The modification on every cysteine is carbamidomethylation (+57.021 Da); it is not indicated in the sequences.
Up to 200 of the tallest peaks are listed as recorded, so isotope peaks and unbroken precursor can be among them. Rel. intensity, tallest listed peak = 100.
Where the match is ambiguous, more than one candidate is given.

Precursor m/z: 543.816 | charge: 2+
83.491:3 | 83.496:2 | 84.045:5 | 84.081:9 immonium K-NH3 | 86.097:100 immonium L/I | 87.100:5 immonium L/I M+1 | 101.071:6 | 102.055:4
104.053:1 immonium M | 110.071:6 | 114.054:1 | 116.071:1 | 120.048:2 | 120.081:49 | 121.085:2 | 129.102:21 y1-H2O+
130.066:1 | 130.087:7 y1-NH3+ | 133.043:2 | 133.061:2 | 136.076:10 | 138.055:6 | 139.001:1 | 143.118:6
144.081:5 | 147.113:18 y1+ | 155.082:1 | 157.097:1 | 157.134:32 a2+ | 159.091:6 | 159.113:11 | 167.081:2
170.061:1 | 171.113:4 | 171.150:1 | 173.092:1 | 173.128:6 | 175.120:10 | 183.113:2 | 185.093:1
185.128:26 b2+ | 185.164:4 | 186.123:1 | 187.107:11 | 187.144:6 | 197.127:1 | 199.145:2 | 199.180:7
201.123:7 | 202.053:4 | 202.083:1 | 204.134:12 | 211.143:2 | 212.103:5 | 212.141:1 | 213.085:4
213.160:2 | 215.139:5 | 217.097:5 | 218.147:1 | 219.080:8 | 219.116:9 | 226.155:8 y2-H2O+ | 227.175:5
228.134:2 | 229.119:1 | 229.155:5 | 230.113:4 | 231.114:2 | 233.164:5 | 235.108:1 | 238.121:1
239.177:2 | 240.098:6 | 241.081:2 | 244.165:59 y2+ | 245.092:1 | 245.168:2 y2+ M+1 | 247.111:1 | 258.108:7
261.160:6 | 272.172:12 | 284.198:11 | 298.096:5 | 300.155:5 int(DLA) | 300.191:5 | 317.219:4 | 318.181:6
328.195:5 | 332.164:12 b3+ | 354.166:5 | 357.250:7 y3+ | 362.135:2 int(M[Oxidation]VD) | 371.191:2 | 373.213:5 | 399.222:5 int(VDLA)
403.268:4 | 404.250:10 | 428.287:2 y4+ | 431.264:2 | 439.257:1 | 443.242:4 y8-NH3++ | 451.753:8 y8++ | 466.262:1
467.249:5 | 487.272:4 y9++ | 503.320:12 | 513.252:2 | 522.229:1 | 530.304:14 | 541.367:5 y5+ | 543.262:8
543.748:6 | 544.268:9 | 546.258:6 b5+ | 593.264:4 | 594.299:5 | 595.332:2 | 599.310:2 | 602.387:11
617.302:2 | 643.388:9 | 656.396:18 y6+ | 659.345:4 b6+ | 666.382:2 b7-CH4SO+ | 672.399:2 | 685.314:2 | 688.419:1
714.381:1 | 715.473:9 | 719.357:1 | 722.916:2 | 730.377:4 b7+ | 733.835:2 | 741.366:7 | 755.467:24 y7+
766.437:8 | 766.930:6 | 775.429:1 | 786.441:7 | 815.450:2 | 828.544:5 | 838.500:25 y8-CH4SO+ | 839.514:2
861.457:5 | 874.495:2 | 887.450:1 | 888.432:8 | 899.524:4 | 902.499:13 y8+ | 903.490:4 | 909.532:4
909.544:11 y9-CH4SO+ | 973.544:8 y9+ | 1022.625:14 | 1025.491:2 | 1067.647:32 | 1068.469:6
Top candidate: LAM[Oxidation]VDLALPK 99%
Modifications: oxidation on M3
Intensity explained: 42%
Precursor neutral mass: 1085.617 Da
Order not shown by the fragments: none

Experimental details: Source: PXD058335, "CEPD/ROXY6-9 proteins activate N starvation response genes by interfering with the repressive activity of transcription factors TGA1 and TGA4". The analysed material came from Arabidopsis thaliana. Experimental condition: strain: Col-0; material: root; treatment: biotin 150 µM, 1 h; extract: streptavidin pull-down of biotinylated proteins. Proteins were cut into peptides with trypsin. MS/MS acquired on Q Exactive HF. The peak lists were processed by MaxQuant, which moves fragments of known charge to their 1+ m/z.